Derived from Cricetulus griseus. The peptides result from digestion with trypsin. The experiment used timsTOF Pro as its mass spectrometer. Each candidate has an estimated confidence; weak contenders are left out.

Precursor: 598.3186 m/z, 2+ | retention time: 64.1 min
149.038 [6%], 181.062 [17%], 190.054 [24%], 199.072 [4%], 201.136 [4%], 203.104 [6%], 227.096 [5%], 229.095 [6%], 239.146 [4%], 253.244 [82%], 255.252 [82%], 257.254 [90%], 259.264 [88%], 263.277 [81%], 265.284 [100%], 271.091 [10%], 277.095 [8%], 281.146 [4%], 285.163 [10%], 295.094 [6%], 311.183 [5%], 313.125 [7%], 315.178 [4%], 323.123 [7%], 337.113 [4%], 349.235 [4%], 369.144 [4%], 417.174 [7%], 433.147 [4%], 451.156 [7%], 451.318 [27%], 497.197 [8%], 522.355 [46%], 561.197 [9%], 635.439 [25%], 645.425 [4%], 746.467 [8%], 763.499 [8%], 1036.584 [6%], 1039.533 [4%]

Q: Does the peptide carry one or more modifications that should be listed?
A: Yes: acetylation on the N-terminus, oxidation on M1 and a TMTpro tag on K7.

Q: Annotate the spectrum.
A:
| m/z | ion |
|---|---|
| 451.318 | y1 +K(+304.21) |
| 522.355 | y2 +A |
| 635.439 | y3 +L |
| 763.499 | y4 +Q |
| 190.054 | b1 +(+42.01)-M(+15.99) |
| 433.147 | b3 +EN |
| 561.197 | b4 +Q |
| 746.467 | y4-NH3 |
| 497.197 | b4-CH4SO |

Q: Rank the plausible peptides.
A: (+42.01)-M(+15.99)ENQLAK(+304.21)
Assignment confidence: 99%

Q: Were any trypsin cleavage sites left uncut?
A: No missed sites.

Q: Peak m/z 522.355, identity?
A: That's y2 at m/z 522.355, in other words the last 2 residues (AK), charge 1+.